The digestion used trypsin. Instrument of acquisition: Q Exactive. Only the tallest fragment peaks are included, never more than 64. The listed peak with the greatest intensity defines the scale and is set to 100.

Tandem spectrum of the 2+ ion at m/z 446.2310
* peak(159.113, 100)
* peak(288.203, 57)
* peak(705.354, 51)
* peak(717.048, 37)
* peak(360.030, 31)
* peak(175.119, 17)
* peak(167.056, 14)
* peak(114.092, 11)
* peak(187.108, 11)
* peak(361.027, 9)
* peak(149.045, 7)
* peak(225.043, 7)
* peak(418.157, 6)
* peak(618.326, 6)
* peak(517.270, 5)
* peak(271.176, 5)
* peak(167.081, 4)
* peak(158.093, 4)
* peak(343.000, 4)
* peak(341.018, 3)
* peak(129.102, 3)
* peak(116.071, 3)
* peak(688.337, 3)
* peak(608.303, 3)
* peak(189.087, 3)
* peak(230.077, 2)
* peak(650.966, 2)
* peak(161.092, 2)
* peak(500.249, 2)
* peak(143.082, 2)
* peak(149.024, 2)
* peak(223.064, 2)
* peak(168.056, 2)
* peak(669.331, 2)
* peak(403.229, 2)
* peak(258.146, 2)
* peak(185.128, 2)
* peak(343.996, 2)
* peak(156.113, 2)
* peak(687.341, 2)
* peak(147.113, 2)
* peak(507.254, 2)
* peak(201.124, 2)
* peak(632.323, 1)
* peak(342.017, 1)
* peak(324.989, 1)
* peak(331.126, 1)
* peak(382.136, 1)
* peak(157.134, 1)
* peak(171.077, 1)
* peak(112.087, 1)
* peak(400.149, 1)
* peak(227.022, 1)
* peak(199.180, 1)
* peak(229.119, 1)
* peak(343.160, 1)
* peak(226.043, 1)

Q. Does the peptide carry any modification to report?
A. The answer is no.

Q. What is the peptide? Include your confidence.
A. {"SVSTNDIR": "99%"}

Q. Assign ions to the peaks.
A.
- 112.09: immonium R-NH3
- 158.09: y1-NH3
- 159.11: a2
- 161.09: int. ST-CO
- 171.08: int. ST-H2O
- 175.12: y1
- 187.11: b2
- 189.09: int. ST
- 201.12: int. DI-CO
- 229.12: int. DI
- 230.08: int. ND
- 271.18: y2-NH3
- 288.20: y2
- 331.13: int. TND
- 343.16: int. NDI
- 403.23: y3
- 418.16: int. STND
- 500.25: y4-NH3
- 517.27: y4
- 618.33: y5
- 687.34: y6-H2O
- 705.35: y6

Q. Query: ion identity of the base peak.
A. The signal at m/z 159.113 is annotated a2: the first 2 residues (SV), charge 1+, minus CO.

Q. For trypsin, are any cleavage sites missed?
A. No missed sites.

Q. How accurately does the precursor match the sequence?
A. m/z (calc) = 446.2302; error = +1.9 ppm.

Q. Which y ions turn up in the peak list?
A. y1, y2, y3, y4, y5 and y6.